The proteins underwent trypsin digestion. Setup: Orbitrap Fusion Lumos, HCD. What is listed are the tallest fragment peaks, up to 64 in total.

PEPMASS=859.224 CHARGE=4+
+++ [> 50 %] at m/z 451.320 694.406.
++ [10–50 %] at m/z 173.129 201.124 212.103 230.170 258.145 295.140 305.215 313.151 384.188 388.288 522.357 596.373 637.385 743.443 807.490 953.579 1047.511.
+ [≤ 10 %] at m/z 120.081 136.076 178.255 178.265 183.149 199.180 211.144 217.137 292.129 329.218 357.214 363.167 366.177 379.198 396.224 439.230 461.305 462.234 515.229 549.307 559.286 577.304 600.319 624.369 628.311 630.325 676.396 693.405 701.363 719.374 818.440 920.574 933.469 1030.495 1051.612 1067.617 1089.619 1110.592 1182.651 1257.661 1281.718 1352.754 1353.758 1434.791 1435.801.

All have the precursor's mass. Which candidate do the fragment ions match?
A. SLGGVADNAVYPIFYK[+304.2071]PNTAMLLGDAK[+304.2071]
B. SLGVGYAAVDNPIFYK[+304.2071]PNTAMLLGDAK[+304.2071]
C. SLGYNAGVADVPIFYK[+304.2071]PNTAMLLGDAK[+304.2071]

B.

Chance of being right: 99%
Peak assignments:
120.081: Imm-F
136.076: Imm-Y
173.129: a2
183.149: int. PI-28
201.124: b2
211.144: int. PI
212.103: int. NP
258.145: b3
292.129: int. GYA
295.140: int. PNT-18
305.215: tag ion
313.151: int. PNT
329.218: a4
357.214: b4
363.167: int. GYAA
384.188: int. PNTA
396.224: b5-18
451.320: y1
515.229: int. PNTAM
522.357: y2
549.307: a6
559.286: b6-18
577.304: b6
596.373: int. YK[+304.2071]
628.311: int. PNTAML
630.325: b7-18
637.385: y3
676.396: y4-18
694.406: y4
701.363: b8-18
719.374: b8
743.443: int. FYK[+304.2071]
807.490: y5
818.440: b9
920.574: y6
933.469: b10
953.579: int. PIFYK[+304.2071]
1047.511: b11
1051.612: y7
1434.791: y11
1435.801: y11 isotope